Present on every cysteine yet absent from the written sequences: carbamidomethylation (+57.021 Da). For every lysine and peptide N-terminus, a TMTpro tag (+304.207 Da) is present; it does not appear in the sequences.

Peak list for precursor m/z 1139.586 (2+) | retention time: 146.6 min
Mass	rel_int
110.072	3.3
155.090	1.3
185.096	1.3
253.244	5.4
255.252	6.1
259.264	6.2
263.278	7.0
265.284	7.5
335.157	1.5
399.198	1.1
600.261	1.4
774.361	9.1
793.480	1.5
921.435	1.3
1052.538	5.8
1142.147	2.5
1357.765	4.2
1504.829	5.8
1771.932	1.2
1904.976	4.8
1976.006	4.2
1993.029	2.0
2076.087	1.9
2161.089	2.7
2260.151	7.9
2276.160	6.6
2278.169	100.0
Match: FLLDHQGELFPSTDAQGV (90%)
Modifications: only the fixed ones
Elemental formula: C97[13C]7H157N23[15N]2O32
Theoretical neutral mass: 2277.1602 Da
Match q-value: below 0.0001
From protein: Rho GTPase-activating protein 1 (Arhgap1, G3GYJ1)
Fragment assignments:
110.072 → immonium H
600.261 → PSTDAQ internal
774.361 → y8
793.480 → b4
921.435 → y9
1052.538 → b16^2+
1357.765 → b9
1504.829 → b10
1771.932 → b13-18
1904.976 → b14
1976.006 → b15
2161.089 → b17
2278.169 → precursor

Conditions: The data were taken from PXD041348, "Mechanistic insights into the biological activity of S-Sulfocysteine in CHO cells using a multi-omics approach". The analysed material came from Cricetulus griseus. The sample: run type: fraction series; strain: CHO-K1 GS; material: cells; extract: tryptic peptides, high pH reversed-phase fraction; fraction: fraction 3. Digest: trypsin. Measurements were performed with timsTOF Pro as the instrument.